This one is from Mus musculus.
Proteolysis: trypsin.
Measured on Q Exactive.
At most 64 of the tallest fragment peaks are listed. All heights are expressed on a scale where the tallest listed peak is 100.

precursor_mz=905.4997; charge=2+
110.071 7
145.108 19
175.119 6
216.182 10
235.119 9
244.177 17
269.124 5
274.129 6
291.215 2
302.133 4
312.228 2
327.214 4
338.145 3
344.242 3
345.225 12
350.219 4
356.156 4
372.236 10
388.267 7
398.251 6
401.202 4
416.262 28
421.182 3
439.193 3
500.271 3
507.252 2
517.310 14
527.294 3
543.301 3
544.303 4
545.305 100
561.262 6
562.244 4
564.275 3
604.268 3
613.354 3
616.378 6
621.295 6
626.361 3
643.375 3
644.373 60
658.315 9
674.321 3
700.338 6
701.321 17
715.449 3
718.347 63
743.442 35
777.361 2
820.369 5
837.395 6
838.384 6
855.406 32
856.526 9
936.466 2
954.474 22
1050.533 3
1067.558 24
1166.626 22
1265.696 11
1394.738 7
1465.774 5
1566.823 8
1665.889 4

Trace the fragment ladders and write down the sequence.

The neutral mass is 1808.985 Da for the 2+ precursor at m/z 905.4997.

We read the y series from the C-terminus, starting from water plus a proton (19.018):
y1 175.119: +156.101 = R
y ion 507.252: +332.133 = a gap, not read here
y ion 564.275: +57.023 = G
y ion 621.295: +57.020 = G
y ion 718.347: +97.052 = P
y ion 855.406: +137.059 = H
y ion 954.474: +99.068 = V
y ion 1067.558: +113.084 = L/I
y ion 1166.626: +99.068 = V
y ion 1265.696: +99.070 = V
y ion 1394.738: +129.042 = E
y ion 1465.774: +71.036 = A
y ion 1566.823: +101.049 = T
What remains between the final y ion and the whole peptide (MH+)? 243.17 = V with the terminal +144.10

Reading from the N-terminal end, the b series starts at a proton (1.007):
b1 244.177: +243.170 = V with the terminal +144.10
b2 345.225: +101.048 = T
b3 416.262: +71.037 = A
b4 545.305: +129.043 = E
b5 644.373: +99.068 = V
b6 743.442: +99.069 = V
b7 856.526: +113.084 = L/I

Sequence with mass gaps: [+144.1021]-VTAEVVLVHPGG[332.133]R. L = Leu or Ile.

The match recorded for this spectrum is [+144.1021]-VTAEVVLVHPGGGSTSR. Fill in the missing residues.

332.133: GSTS, 332.133 by calculation
Total: 1808.987 Da calculated, 1808.985 Da from the precursor.

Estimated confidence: confident
Labelled peaks:
imm H: 110.071
intact tag: 145.108
y1+: 175.119
a1+: 216.182
HP internal: 235.119
b1+: 244.177
PGGG internal: 269.124
TAE internal: 302.133
VVL internal: 312.228
b2-H2O+: 327.214
b2+: 345.225
LVH internal: 350.219
PGGGS internal: 356.156
a3+: 388.267
b3-H2O+: 398.251
TAEV internal: 401.202
b3+: 416.262
y5+: 507.252
a4+: 517.310
b4-H2O+: 527.294
b4+: 545.305
y6+: 564.275
y7-NH3+: 604.268
a5+: 616.378
y7+: 621.295
b5-H2O+: 626.361
b12-H2O++: 643.375
b5+: 644.373
y8-H2O+: 700.338
y8-NH3+: 701.321
a6+: 715.449
y8+: 718.347
b6+: 743.442
y9-H2O+: 837.395
y9-NH3+: 838.384
y9+: 855.406
b7+: 856.526
y10-H2O+: 936.466
y10+: 954.474
y11-NH3+: 1050.533
y11+: 1067.558
y12+: 1166.626
y13+: 1265.696
y14+: 1394.738
y15+: 1465.774
y16+: 1566.823